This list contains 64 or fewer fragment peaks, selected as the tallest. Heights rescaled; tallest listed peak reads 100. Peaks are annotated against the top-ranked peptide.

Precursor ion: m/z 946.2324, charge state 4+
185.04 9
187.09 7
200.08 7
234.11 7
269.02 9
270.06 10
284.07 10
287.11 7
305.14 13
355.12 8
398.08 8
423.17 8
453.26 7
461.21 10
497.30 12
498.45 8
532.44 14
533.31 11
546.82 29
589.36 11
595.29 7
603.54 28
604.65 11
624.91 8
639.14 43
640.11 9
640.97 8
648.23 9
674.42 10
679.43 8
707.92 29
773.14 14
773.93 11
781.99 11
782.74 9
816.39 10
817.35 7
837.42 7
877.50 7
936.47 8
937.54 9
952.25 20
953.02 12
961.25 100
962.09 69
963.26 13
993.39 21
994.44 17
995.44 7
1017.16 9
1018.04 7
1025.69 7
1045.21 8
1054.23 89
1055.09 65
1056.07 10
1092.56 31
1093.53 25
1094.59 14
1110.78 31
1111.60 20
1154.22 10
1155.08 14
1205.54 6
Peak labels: 961.25: y18++, 1054.23: y20++, 639.14: b13++, 1110.78: y21++, 1092.56: b11+, 546.82: b11++, 603.54: b12++, 1093.53: b11+ isotope, 993.39: b10+, 994.44: b10+ isotope, 532.44: y6+, 305.14: y3+, 497.30: b10++, 781.99: b16++, 674.42: b14++, 461.21: y5+, 1154.22: y22++, 816.39: y8+, 679.43: y7+, 936.47: b9+, 423.17: b4+, 1045.21: y20-H2O++, 837.42: b8+, 187.09: b2+, 1025.69: y19++, 234.11: y2+, 287.11: y3-H2O+, 1205.54: b12+
Proposed sequence: SVVHPGEMVGVLAAQSIGEPATQMTLNTFHFAGVASK
Confidence in the match: 0.99
PTMs: none | Formula: C167H265N45O51S2 | Calculated monoisotopic mass: 3780.8968 Da | Mass error: +1.0 ppm | Explained intensity: 54% | Cleavages seen: 20 of 36 | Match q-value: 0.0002 | Source protein: DNA-directed RNA polymerase II subunit RPB1 (RPO21, P04050) | Position in protein: 1056-1092 | Precursor neutral mass: 3780.900 Da

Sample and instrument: Species sampled: Saccharomyces cerevisiae. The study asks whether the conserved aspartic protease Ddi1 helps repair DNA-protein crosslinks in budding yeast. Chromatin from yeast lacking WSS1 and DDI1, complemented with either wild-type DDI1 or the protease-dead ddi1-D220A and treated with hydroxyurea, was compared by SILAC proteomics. Peptides were generated by digestion with trypsin. The fragmentation method was HCD, and the measurements were made on Orbitrap Fusion. Expect fragment mass errors of up to 0.5 m/z.